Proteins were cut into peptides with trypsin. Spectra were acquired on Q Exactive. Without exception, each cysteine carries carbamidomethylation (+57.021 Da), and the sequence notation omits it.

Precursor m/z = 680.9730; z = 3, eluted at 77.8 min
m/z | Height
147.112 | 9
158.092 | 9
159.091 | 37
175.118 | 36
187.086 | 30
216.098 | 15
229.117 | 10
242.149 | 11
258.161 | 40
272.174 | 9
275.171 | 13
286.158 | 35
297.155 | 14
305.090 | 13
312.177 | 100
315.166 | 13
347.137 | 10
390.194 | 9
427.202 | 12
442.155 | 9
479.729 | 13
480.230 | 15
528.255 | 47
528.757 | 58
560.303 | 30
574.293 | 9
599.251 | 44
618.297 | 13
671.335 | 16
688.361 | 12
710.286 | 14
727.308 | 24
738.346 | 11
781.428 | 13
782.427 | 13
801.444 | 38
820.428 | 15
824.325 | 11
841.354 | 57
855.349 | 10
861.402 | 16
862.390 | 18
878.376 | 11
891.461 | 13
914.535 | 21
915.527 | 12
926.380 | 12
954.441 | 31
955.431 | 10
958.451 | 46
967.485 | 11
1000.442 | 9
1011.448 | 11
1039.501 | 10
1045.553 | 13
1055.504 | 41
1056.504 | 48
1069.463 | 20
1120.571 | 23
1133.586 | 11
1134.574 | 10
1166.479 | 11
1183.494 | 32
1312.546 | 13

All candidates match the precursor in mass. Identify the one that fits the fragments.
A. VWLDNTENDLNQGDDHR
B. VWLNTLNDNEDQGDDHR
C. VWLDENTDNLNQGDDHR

Select A (VWLDNTENDLNQGDDHR).

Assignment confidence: almost certain, 99%
Matched peaks: 158.092 (y(1)-NH3), 159.091 (immonium W), 175.118 (y(1)), 216.098 (NT internal), 229.117 (LD internal), 258.161 (a(2)), 286.158 (b(2)), 312.177 (y(2)), 427.202 (y(3)), 599.251 (y(5)), 710.286 (y(6)-NH3), 727.308 (y(6)), 824.325 (y(7)-NH3), 841.354 (y(7)), 878.376 (y(15)++), 954.441 (y(8)), 1069.463 (y(9)), 1166.479 (y(10)-NH3), 1183.494 (y(10)), 1312.546 (y(11))
Looks chimeric with: VSQMIIQGLDQK (2+, m/z 680.37): 147.112 (y(1)), 275.171 (y(2)), 315.166 (b(3)), 560.303 (y(5)), 688.361 (y(6)), 801.444 (y(7))